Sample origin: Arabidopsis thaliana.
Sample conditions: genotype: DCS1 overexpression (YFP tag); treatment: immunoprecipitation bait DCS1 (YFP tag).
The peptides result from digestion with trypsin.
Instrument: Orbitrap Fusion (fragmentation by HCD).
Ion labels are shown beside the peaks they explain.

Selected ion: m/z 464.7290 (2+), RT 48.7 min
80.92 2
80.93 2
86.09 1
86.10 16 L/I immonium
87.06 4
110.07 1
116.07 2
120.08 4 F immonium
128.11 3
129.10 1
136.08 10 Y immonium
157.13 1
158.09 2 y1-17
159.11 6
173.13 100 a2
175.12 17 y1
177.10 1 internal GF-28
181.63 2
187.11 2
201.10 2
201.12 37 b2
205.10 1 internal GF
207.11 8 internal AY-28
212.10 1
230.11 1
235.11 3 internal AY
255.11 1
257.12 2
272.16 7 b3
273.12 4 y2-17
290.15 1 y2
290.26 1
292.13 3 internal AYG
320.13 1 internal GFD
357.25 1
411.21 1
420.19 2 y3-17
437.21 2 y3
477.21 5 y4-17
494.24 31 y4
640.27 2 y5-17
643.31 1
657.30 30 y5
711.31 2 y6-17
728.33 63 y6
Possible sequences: {"SLAYGFDR": "99%"}
Formula: C42H61N11O13 | Cleavages seen: 6 of 7 | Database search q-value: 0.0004 | Precursor neutral mass: 927.443 Da | Peptide ends: one end was not made by the enzyme